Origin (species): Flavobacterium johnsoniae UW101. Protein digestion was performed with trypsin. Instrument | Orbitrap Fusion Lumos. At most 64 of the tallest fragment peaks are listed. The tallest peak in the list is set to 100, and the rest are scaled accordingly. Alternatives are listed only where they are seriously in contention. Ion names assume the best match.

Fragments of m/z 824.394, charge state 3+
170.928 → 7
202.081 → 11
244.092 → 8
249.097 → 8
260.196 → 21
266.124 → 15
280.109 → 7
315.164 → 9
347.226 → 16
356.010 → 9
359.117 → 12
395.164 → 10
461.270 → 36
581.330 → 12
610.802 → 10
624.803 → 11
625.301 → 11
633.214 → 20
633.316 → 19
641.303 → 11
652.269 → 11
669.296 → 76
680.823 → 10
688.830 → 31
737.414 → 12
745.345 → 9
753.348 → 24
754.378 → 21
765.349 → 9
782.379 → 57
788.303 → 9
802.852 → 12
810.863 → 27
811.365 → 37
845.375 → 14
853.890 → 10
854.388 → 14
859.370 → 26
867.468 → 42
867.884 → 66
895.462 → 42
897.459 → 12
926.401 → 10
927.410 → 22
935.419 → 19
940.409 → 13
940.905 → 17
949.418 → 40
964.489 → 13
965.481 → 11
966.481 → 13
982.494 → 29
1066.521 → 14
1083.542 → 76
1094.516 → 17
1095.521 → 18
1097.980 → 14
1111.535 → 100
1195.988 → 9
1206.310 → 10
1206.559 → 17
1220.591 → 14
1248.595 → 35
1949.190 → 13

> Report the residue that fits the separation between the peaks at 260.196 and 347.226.
Observed difference: 87.030. Matching residue: serine (S). Residue mass: 87.032.

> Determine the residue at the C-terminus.
K = lysine.

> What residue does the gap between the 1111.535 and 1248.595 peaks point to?
For a gap of 137.060, the match is histidine (H), with residue mass 137.059.

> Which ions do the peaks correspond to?
260.20 (y2 +LK), 347.23 (y3 +S), 461.27 (y4 +N), 737.41 (y6 +YI), 966.48 (y8 +DN), 1095.52 (y9 +E), 680.82 (y11(2+) +HQ), 745.35 (y12(2+) +E), 669.30 (b5), 782.38 (b6 +I), 895.46 (b7 +I), 982.49 (b8 +S), 1111.54 (b9 +E), 1248.60 (b10 +H), 624.80 (b10(2+)), 688.83 (b11(2+) +Q), 753.35 (b12(2+) +E), 810.86 (b13(2+) +D), 867.88 (b14(2+) +N), 949.42 (b15(2+) +Y), 1206.56 (y10-NH3), 652.27 (b5-NH3), 765.35 (b6-NH3), 964.49 (b8-H2O), 1094.52 (b9-NH3), 859.37 (b14-NH3(2+)), 940.41 (b15-H2O(2+)), 940.91 (b15-NH3(2+)), 1097.98 (b18-NH3(2+)), 641.30 (a5), 867.47 (a7), 1083.54 (a9), 1220.59 (a10), 202.08 (int NS), 266.12 (int HQ), 315.16 (int INS), 359.12 (int EDN), 395.16 (int EHQ), 625.30 (b10(2+)+i), 811.37 (b13(2+)+i)

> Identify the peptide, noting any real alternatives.
RYGYEIISEHQEDNYINSLK (99%)

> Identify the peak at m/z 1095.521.
The identity of the m/z 1095.521 peak is y9: the last 9 residues (EDNYINSLK), charge 1+.

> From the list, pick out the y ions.
y2, y3, y4, y6, y8, y9, y11 and y12.

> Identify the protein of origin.
CBS domain containing protein (Fjoh_1694, A5FJ94), residues 188 to 207.

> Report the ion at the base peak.
Ion: b9. m/z: 1111.535. Corresponds to the first 9 residues (RYGYEIISE), charge 1+.